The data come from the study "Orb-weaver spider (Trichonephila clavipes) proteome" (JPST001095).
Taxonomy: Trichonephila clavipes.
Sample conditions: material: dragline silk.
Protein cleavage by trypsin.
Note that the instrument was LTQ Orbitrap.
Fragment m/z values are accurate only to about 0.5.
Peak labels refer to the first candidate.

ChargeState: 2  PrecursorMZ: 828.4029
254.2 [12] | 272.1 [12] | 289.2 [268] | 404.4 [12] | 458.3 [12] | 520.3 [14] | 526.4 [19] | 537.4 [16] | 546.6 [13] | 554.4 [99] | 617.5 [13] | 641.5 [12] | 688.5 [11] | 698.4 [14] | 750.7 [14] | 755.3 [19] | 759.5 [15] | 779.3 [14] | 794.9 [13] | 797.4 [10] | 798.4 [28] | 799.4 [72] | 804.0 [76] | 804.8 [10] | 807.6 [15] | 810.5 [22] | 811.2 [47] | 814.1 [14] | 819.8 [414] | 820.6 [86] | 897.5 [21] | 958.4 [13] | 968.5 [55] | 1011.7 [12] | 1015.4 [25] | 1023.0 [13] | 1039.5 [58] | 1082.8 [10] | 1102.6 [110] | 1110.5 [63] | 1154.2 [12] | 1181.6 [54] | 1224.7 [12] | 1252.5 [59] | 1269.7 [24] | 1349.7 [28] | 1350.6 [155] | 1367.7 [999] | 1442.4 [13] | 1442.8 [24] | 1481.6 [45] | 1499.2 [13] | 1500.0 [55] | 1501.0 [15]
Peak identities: 289.2 is y(3), 1015.4 is y(13), 1102.6 is y(14), 1442.8 is y(18), 554.4 is b(6), 897.5 is b(11), 968.5 is b(12), 1039.5 is b(13), 1110.5 is b(14), 1181.6 is b(15), 1252.5 is b(16), 1367.7 is b(17), 1349.7 is b(17)-H2O, 1350.6 is b(17)-NH3, 798.4 is a(10), 819.8 is p-H2O^2
Match: RGPGGESGGAAAAAAADGGR
How sure: probable, 90%
Other contenders: none close
Modifications: none | Monoisotopic mass: 1654.7772 Da | Error: +8.5 ppm | Share of listed intensity explained: 75% | Cleavages seen: 10 of 19 | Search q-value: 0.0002 | Protein: Major ampullate spidroin 3B variant 1 (MaSp3B1, A0A8X6WL15) | Location: 2604-2623 | Organism: Trichonephila clavipes